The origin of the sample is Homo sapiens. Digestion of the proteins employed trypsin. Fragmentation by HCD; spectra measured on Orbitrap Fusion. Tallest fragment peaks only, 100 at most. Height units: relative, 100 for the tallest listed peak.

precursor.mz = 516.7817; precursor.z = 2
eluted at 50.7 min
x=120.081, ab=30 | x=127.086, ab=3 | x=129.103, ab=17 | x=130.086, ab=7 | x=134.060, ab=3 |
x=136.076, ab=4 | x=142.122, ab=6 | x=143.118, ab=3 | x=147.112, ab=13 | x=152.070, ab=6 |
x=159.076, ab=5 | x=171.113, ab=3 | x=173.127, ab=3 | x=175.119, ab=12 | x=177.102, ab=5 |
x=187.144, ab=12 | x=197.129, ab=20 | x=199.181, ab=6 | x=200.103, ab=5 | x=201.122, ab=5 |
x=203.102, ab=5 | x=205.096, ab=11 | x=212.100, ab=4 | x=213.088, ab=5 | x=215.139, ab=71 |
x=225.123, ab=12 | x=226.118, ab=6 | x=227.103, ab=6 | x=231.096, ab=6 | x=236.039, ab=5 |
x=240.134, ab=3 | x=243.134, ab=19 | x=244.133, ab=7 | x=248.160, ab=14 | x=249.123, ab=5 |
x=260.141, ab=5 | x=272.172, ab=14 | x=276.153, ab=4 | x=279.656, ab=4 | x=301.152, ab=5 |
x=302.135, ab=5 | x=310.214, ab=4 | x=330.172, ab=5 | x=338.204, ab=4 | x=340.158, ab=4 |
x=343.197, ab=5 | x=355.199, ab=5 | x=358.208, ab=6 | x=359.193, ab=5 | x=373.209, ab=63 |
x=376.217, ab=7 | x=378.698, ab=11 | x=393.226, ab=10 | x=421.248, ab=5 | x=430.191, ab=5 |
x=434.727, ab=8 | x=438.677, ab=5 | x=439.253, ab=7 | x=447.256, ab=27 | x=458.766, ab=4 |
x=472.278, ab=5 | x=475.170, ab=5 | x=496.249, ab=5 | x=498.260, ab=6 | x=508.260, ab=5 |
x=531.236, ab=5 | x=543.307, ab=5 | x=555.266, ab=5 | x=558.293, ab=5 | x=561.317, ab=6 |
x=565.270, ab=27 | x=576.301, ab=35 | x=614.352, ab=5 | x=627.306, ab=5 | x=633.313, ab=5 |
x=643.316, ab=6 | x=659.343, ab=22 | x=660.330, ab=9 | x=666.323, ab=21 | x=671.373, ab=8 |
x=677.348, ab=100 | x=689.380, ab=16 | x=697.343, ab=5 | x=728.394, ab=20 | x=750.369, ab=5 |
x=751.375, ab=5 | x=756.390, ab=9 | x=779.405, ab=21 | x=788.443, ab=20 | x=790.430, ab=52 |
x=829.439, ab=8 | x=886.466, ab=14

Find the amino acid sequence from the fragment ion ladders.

Neutral mass 1031.549 Da (precursor m/z 516.7817, 2+).

y ions: C-terminus first, starting mass water plus a proton (19.018):
y1 147.112: +128.094 = K
y2 248.160: +101.048 = T
y3 376.217: +128.057 = Q
y4 447.256: +71.039 = A
y5 576.301: +129.045 = E
y6 677.348: +101.047 = T
y7 790.430: +113.082 = L/I
Remainder from the last y ion to MH+: 242.13 = a gap, perhaps E + L/I, or K + N

Combined: [242.13 Da]LTEAQTK. These steps give only the mass of each gap. Read L as L or I.

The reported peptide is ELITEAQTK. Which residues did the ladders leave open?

Gap 242.13 -> EL (242.127)
Total: 1031.550 Da calculated, 1031.549 Da from the precursor.

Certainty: 99%
Peak labels:
  129.10 y1-H2O
  130.09 y1-NH3
  147.11 y1
  200.10 int. AQ
  203.10 int. TE-CO
  213.09 int. TE-H2O
  215.14 a2
  225.12 b2-H2O
  231.10 int. TE
  243.13 b2
  248.16 y2
  301.15 int. AQT
  302.14 int. TEA
  330.17 y6-H2O++
  338.20 b3-H2O
  358.21 y3-H2O
  359.19 y3-NH3
  376.22 y3
  430.19 int. TEAQ
  439.25 b4-H2O
  447.26 y4
  508.26 prec-NH3++
  558.29 y5-H2O
  576.30 y5
  659.34 y6-H2O
  660.33 y6-NH3
  677.35 y6
  790.43 y7